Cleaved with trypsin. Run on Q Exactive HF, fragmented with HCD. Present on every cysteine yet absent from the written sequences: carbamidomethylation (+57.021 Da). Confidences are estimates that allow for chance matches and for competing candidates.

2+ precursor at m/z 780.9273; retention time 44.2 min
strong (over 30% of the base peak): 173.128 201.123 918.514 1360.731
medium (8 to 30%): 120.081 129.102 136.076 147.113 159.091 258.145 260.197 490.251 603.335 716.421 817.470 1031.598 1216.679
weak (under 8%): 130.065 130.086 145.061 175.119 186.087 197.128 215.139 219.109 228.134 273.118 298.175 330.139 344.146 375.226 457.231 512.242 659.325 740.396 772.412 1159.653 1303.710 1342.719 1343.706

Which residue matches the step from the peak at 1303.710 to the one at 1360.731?
The gap amounts to 57.021; the matching residue is glycine (G) at residue mass 57.021.

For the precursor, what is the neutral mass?
Subtract 1.00728 from the m/z and multiply the result by 2: 1559.840 Da.

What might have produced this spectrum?
- TVGSGQITTILDDIK	99%

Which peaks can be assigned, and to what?
y1 = 147.11; y2 = 260.20; y3 = 375.23; y4 = 490.25; y5 = 603.34; y6 = 716.42; y7 = 817.47; y8 = 918.51; y9 = 1031.60; y10 = 1159.65; y11 = 1216.68; y12 = 1303.71; y13 = 1360.73; b2 = 201.12; b3 = 258.15; y1-H2O = 129.10; y1-NH3 = 130.09; y13-H2O = 1342.72; y13-NH3 = 1343.71; b6-H2O = 512.24; a2 = 173.13; parent-NH3²⁺ = 772.41; internal GS = 145.06; internal GQ = 186.09; internal IT-H2O = 197.13; internal IT = 215.14; internal SGQ = 273.12; internal GSGQ = 330.14; internal LDD = 344.15; internal ILDD = 457.23

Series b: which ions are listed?
b2 and b3.

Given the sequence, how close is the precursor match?
Error in ppm: -0.4 (calculated m/z 780.9276).

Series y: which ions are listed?
y1, y2, y3, y4, y5, y6, y7, y8, y9, y10, y11, y12 and y13.